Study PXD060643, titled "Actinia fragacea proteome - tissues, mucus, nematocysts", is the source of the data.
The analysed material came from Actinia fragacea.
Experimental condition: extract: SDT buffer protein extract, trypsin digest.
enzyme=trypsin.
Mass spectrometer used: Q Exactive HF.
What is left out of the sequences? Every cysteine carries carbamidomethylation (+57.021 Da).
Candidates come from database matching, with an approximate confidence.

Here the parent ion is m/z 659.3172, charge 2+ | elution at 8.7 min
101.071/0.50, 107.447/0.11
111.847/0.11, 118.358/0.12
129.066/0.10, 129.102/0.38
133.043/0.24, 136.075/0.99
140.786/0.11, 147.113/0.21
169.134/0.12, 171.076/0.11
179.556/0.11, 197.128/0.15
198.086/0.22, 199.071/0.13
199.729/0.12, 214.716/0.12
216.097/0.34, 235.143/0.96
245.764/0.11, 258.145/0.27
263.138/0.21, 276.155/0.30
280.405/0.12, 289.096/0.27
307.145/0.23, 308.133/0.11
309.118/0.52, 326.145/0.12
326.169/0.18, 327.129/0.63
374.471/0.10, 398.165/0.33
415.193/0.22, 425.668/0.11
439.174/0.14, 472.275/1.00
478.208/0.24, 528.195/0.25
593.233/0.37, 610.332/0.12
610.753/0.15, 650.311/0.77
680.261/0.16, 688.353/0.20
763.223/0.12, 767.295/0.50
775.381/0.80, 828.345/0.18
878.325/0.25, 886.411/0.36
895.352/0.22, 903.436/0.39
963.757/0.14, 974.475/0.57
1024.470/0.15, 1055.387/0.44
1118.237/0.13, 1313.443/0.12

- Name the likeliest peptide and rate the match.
  QSQAQSSEPVEK 99%

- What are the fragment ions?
  m/z 147.113: y1 +K
m/z 276.155: y2 +E
m/z 472.275: y4 +PV
m/z 688.353: y6 +SE
m/z 775.381: y7 +S
m/z 903.436: y8 +Q
m/z 974.475: y9 +A
m/z 216.097: b2 +QS
m/z 415.193: b4 +QA
m/z 129.102: y1-H2O
m/z 258.145: y2-H2O
m/z 886.411: y8-NH3
m/z 198.086: b2-H2O
m/z 199.071: b2-NH3
m/z 326.145: b3-H2O
m/z 327.129: b3-NH3
m/z 398.165: b4-NH3
m/z 828.345: b8-H2O
m/z 1024.470: b10-H2O
m/z 101.071: a1
m/z 650.311: prec-H2O^2
m/z 169.134: int(PV-CO)
m/z 197.128: int(PV)
m/z 326.169: int(EPV)

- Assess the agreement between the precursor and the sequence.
  The error is -0.7 ppm relative to the theoretical m/z of 659.3177.

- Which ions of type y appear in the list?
  y1, y2, y4, y6, y7, y8 and y9.

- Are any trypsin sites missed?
  None.

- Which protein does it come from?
  Nucleoprotein TPR-like isoform X1 (LOC116308293, A0A6P8J3F4, Actinia tenebrosa), residues 898 to 909.